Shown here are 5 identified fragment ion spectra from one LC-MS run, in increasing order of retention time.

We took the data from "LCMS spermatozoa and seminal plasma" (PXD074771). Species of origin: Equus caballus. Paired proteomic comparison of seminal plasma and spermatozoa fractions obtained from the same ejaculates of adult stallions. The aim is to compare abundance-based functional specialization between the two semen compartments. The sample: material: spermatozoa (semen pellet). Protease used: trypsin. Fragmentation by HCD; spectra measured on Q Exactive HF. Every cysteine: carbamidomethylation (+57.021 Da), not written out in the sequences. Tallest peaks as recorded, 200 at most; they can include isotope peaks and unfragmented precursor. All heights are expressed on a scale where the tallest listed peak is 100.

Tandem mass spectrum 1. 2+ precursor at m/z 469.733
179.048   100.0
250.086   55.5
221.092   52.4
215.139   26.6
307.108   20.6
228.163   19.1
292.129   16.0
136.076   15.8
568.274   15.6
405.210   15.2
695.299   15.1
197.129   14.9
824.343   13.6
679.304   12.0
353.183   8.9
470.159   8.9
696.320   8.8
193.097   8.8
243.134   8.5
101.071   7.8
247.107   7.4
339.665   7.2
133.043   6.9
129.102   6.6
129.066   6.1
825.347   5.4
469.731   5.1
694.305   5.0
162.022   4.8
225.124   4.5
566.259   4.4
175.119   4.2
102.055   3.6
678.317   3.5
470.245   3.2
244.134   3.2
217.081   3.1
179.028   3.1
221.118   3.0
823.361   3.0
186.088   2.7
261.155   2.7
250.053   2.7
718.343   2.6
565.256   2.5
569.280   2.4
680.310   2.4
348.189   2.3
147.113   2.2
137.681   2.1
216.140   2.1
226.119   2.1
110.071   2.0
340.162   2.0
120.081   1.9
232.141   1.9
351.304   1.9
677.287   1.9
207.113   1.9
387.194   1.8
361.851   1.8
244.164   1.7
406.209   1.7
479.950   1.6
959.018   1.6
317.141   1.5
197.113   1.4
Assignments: {"147.113": "y(1)", "261.155": "y(2)", "348.189": "y(3)", "405.210": "y(4)", "568.274": "y(5)", "243.134": "b(2)", "678.317": "b(6)", "129.102": "y(1)-H2O", "679.304": "y(6)-NH3", "339.665": "y(6)-H2O²⁺", "225.124": "b(2)-H2O", "353.183": "b(3)-H2O", "102.055": "a(1)", "215.139": "a(2)", "469.731": "p²⁺", "101.071": "imm. Q", "136.076": "imm. Y", "569.280": "y(5)+i", "680.310": "y(6)-NH3+i"}
Best match: EIQYGSNK (fairly high, 90%)
Modified residues: none
Bonds covered: 6 of 7

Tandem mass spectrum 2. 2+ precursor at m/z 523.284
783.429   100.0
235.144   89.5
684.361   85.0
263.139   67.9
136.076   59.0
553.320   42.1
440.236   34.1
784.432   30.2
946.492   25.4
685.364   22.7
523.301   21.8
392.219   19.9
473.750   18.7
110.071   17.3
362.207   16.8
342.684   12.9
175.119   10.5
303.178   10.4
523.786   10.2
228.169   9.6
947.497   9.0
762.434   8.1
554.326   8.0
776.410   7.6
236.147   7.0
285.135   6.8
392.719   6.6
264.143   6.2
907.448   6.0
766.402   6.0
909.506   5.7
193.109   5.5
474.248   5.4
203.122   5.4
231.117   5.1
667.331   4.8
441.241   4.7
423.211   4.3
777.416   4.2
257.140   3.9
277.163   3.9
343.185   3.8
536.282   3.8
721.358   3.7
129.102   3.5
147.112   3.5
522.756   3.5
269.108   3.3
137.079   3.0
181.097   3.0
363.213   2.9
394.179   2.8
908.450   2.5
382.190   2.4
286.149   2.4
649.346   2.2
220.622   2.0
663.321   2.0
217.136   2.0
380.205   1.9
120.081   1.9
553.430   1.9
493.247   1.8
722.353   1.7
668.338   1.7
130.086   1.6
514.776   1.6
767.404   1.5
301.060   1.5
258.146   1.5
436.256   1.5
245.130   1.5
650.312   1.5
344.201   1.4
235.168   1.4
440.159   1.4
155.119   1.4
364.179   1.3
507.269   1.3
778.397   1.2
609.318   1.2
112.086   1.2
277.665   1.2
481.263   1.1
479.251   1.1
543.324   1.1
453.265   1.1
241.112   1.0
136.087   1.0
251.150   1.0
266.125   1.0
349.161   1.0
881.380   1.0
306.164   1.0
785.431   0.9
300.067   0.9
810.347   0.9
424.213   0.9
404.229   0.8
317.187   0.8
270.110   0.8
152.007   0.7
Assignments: {"175.119": "y(1)", "303.178": "y(2)", "440.236": "y(3)", "553.320": "y(4)", "277.163": "y(4)²⁺", "684.361": "y(5)", "342.684": "y(5)²⁺", "783.429": "y(6)", "392.219": "y(6)²⁺", "946.492": "y(7)", "473.750": "y(7)²⁺", "263.139": "b(2)", "362.207": "b(3)", "493.247": "b(4)", "286.149": "y(2)-NH3", "423.211": "y(3)-NH3", "667.331": "y(5)-NH3", "766.402": "y(6)-NH3", "245.130": "b(2)-H2O", "344.201": "b(3)-H2O", "235.144": "a(2)", "514.776": "p-NH3²⁺", "203.122": "int(VM-CO)", "231.117": "int(VM)", "251.150": "int(LH)", "266.125": "int(HQ)", "382.190": "int(MLH)", "394.179": "int(YVM)", "481.263": "int(VMLH)", "110.071": "imm. H", "112.086": "imm. R-NH3", "136.076": "imm. Y", "137.079": "imm. Y+i", "236.147": "a(2)+i", "264.143": "b(2)+i", "277.665": "y(4)²⁺+i", "343.185": "y(5)²⁺+i", "363.213": "b(3)+i", "392.719": "y(6)²⁺+i", "424.213": "y(3)-NH3+i", "441.241": "y(3)+i", "474.248": "y(7)²⁺+i", "554.326": "y(4)+i", "668.338": "y(5)-NH3+i", "685.364": "y(5)+i", "767.404": "y(6)-NH3+i", "784.432": "y(6)+i", "785.431": "y(6)+2i", "947.497": "y(7)+i"}
Best match: VYVMLHQR (high, 99%)
Modified residues: none
Bonds covered: 7 of 7
Protein: Zona pellucida binding protein (ZPBP, A0A3Q2GWC0)

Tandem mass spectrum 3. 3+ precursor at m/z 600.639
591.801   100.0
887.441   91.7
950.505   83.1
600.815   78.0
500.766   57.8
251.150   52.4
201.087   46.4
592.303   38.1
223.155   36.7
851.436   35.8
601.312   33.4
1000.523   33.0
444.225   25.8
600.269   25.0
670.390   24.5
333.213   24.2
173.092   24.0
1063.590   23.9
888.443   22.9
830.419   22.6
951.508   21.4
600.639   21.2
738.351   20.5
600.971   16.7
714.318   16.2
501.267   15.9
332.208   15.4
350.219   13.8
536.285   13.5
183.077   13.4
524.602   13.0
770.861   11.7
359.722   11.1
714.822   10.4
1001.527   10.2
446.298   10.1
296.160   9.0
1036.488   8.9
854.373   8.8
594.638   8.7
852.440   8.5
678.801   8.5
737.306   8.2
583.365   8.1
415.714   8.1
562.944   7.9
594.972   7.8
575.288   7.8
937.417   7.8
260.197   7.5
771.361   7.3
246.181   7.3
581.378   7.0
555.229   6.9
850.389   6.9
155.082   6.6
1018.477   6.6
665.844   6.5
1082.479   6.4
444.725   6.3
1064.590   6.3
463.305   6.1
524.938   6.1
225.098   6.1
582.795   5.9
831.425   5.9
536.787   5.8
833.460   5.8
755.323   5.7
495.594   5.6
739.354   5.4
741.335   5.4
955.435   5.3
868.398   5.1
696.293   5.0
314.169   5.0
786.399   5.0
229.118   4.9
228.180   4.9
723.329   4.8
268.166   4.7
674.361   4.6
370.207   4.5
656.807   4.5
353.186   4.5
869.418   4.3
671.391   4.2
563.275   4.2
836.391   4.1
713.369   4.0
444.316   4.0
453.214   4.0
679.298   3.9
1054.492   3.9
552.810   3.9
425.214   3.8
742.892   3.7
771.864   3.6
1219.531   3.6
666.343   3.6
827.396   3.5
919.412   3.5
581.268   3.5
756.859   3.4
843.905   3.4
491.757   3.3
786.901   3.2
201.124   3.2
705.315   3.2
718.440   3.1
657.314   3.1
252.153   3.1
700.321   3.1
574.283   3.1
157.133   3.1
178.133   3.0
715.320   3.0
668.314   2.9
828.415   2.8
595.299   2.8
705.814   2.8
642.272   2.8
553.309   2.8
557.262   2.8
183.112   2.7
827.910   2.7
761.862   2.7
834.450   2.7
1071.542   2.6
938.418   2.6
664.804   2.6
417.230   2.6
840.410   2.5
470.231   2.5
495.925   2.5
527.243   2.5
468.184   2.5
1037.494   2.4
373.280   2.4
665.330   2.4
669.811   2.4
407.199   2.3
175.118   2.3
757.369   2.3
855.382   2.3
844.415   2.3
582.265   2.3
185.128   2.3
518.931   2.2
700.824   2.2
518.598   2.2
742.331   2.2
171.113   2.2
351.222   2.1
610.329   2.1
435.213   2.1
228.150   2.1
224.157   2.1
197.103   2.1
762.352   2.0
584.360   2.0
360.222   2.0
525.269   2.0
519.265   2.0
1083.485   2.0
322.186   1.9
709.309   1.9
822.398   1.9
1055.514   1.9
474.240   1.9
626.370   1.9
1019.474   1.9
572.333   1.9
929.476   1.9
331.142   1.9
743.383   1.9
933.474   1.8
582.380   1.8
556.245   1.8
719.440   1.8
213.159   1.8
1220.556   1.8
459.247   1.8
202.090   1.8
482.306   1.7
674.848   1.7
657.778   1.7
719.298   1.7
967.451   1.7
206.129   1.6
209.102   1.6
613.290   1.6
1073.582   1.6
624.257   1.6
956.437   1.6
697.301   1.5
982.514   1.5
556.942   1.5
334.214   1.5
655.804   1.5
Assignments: {"260.197": "y(2)", "373.280": "y(3)", "444.316": "y(4)", "581.378": "y(5)", "718.440": "y(6)", "359.722": "y(6)²⁺", "833.460": "y(7)", "417.230": "y(7)²⁺", "552.810": "y(10)²⁺", "610.329": "y(11)²⁺", "674.361": "y(12)²⁺", "742.892": "y(13)²⁺", "495.594": "y(13)³⁺", "786.399": "y(14)²⁺", "524.602": "y(14)³⁺", "843.905": "y(15)²⁺", "562.944": "y(15)³⁺", "229.118": "b(2)", "453.214": "b(4)", "581.268": "b(5)", "696.293": "b(6)", "854.373": "b(8)", "967.451": "b(9)", "1082.479": "b(10)", "1219.531": "b(11)", "678.801": "b(12)²⁺", "714.318": "b(13)²⁺", "770.861": "b(14)²⁺", "827.396": "b(15)²⁺", "665.844": "y(12)-NH3²⁺", "705.315": "b(13)-H2O²⁺", "761.862": "b(14)-H2O²⁺", "762.352": "b(14)-NH3²⁺", "201.124": "a(2)", "425.214": "a(4)", "594.638": "p-H2O³⁺", "600.639": "p³⁺", "360.222": "y(6)²⁺+i", "495.925": "y(13)³⁺+i", "524.938": "y(14)³⁺+i", "525.269": "y(14)³⁺+2i", "553.309": "y(10)²⁺+i", "563.275": "y(15)³⁺+i", "582.380": "y(5)+i", "594.972": "p-H2O³⁺+i", "600.971": "p³⁺+i", "666.343": "y(12)-NH3²⁺+i", "679.298": "b(12)²⁺+i", "697.301": "b(6)+i", "705.814": "b(13)-H2O²⁺+i", "714.822": "b(13)²⁺+i", "715.320": "b(13)²⁺+2i", "719.440": "y(6)+i", "771.361": "b(14)²⁺+i", "771.864": "b(14)²⁺+2i", "786.901": "y(14)²⁺+i", "855.382": "b(8)+i", "1083.485": "b(10)+i"}
Best match: LDSHQDTGIDHHALLK (fairly high, 90%)
Modified residues: none
Bonds covered: 14 of 15
Probable co-eluting peptide: EALGCSHLSVK [z=2] - b(2) 201.087, y(2) 246.181, b(3) 314.169, y(3) 333.213, y(4) 446.298, y(6) 670.390, y(7) 830.419, b(8) 868.398, y(8) 887.441, b(9) 955.435, y(9) 1000.523, b(10) 1054.492

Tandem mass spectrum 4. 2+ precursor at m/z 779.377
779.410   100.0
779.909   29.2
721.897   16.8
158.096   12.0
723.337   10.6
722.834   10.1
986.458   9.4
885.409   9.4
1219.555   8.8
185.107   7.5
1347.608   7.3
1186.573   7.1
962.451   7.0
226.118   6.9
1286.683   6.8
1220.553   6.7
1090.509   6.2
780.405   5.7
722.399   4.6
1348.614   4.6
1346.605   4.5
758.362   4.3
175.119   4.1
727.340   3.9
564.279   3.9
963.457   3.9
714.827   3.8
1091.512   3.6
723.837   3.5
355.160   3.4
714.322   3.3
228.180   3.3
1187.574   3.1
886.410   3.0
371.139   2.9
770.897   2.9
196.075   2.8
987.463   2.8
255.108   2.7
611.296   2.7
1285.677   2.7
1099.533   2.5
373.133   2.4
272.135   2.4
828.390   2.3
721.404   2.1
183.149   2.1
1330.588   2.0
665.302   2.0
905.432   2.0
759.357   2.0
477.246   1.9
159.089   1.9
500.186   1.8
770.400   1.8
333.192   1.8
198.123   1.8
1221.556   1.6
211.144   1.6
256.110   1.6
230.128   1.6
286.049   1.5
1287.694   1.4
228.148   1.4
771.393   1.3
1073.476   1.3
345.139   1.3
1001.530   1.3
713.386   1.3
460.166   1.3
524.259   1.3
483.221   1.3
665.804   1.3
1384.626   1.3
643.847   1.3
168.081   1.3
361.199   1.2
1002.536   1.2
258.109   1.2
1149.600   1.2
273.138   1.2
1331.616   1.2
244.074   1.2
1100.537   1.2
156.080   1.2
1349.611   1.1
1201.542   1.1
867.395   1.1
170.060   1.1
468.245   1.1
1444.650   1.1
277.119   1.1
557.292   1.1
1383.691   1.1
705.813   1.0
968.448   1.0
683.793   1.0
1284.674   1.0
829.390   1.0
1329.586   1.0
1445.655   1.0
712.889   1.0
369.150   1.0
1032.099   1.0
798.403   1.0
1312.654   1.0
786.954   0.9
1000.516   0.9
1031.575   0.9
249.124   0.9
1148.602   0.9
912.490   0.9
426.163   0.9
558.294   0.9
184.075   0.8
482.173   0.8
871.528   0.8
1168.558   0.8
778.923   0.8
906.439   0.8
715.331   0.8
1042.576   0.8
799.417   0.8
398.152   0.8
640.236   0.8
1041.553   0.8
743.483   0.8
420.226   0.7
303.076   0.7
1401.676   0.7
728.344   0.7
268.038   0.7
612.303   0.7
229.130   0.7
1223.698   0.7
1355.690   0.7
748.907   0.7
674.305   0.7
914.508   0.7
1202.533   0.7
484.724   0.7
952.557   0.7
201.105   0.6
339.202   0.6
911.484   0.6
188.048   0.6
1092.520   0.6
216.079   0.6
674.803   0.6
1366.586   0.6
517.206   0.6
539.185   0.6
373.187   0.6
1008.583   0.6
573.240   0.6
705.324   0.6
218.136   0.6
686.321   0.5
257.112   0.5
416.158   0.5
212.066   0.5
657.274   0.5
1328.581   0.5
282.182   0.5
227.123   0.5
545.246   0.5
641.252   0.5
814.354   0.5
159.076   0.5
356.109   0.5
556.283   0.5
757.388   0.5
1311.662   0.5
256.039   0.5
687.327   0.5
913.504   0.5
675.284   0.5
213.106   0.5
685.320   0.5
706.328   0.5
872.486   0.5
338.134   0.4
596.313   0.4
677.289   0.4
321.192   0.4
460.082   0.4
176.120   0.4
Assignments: {"175.119": "y(1)", "361.199": "y(2)", "524.259": "y(3)", "611.296": "y(4)", "758.362": "y(5)", "905.432": "y(6)", "962.451": "y(7)", "1090.509": "y(8)", "1219.555": "y(9)", "1347.608": "y(10)", "674.305": "y(10)²⁺", "1444.650": "y(11)", "722.834": "y(11)²⁺", "211.144": "b(2)", "339.202": "b(3)", "468.245": "b(4)", "1073.476": "y(8)-NH3", "1201.542": "y(9)-H2O", "1329.586": "y(10)-H2O", "1330.588": "y(10)-NH3", "665.302": "y(10)-H2O²⁺", "714.322": "y(11)-NH3²⁺", "321.192": "b(3)-H2O", "183.149": "a(2)", "355.160": "int(PQE)", "483.221": "int(PQEQ)", "159.089": "imm. W", "612.303": "y(4)+i", "665.804": "y(10)-H2O²⁺+i", "674.803": "y(10)²⁺+i", "714.827": "y(11)-NH3²⁺+i", "715.331": "y(11)-NH3²⁺+2i", "723.337": "y(11)²⁺+i", "723.837": "y(11)²⁺+2i", "906.439": "y(6)+i", "963.457": "y(7)+i", "1091.512": "y(8)+i", "1092.520": "y(8)+2i", "1220.553": "y(9)+i", "1221.556": "y(9)+2i", "1348.614": "y(10)+i", "1349.611": "y(10)+2i", "1445.655": "y(11)+i"}
Best match: IPQEQGFFSYWR (high, 99%)
Modified residues: none
Bonds covered: 11 of 11
Protein: ADP/ATP translocase (SLC25A31, F7DPW3)

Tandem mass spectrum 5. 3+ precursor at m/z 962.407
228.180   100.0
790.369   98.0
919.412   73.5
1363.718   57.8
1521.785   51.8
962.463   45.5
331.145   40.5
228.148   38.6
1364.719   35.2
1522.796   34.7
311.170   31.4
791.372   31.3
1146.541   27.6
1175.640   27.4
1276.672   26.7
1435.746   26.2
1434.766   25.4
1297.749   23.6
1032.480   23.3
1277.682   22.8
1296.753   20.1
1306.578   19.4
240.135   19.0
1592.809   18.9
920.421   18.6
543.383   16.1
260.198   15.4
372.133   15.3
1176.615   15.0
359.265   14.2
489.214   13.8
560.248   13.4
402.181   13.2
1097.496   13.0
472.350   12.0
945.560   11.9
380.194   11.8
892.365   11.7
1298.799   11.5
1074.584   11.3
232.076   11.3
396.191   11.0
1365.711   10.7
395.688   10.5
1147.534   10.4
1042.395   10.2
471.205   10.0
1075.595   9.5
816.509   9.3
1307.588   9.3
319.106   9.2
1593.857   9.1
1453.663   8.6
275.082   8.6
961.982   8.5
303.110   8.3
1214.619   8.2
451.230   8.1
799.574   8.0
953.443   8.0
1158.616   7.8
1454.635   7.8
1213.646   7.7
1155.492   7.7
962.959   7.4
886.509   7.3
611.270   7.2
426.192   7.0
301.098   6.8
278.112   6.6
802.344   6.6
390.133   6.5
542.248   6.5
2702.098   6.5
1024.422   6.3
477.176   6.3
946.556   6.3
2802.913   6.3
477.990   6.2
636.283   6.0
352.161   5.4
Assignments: {"790.369": "y(6)", "395.688": "y(6)²⁺", "919.412": "y(7)", "1146.541": "y(9)", "1306.578": "y(10)", "1042.395": "b(8)", "1155.492": "b(9)", "791.372": "y(6)+i", "920.421": "y(7)+i", "1147.534": "y(9)+i", "1307.588": "y(10)+i"}
Best match: TSCNTWEYIYNFCNIEPCCVVR (fairly high, 90%)
Modified residues: only the fixed ones
Bonds covered: 6 of 21
Protein: Beta-defensin (DEFB113, A0A3Q2HJN6)
Probable co-eluting peptide: VACASASTTEECIALVLK [z=2] - y(2) 260.198, b(3) 331.145, y(3) 359.265, b(4) 402.181, y(4) 472.350, b(5) 489.214, b(6) 560.248, y(9) 1074.584, y(10) 1175.640, y(12) 1363.718, y(14) 1521.785